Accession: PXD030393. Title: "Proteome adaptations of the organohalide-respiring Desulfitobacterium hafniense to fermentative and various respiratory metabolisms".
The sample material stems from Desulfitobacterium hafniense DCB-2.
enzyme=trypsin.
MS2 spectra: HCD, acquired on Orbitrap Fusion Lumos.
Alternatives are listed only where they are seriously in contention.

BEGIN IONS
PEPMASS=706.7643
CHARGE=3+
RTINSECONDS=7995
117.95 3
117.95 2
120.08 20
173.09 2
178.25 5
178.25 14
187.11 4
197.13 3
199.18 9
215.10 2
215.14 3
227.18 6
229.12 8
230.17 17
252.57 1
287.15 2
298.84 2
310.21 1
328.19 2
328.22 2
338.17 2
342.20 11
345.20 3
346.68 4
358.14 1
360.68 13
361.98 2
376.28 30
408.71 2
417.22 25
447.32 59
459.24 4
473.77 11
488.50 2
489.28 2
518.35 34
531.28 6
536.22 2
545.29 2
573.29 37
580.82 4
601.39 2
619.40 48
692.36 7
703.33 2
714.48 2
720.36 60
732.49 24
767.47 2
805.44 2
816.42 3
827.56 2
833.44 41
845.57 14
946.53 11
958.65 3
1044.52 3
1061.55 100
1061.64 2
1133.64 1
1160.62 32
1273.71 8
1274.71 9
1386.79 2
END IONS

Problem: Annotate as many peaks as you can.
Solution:
imm. F 120.08
int TA 173.09
int DV-28 187.11
int IT-18 197.13
int LL-28 199.18
int DV 215.10
int IT 215.14
int LL 227.18
int LD 229.12
cleaved tag 230.17
int LIT-18 310.21
int LDV 328.19
int LIT 328.22
int LLD 342.20
b1 345.20
y1 376.28
y2 447.32
b2 459.24
int FLLD 489.28
y3 518.35
a3 545.29
b3 573.29
y4-18 601.39
y4 619.40
a4 692.36
b4-17 703.33
y5-18 714.48
b4 720.36
y5 732.49
a5 805.44
b5-17 816.42
y6-18 827.56
b5 833.44
y6 845.57
b6 946.53
y7 958.65
b7-17 1044.52
b7 1061.55
b8 1160.62
b9 1273.71
b9 M+1 1274.71
b10 1386.79

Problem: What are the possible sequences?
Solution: (+229.16)-DNNFLLDVILITAAK(+229.16), confident, 99%

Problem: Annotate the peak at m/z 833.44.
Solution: The m/z 833.44 peak is b5, meaning the first 5 residues (DNNFL), charge 1+.

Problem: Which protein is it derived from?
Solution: Transcriptional regulatory protein (Dhaf_1239, B8G181), residues 74 to 88.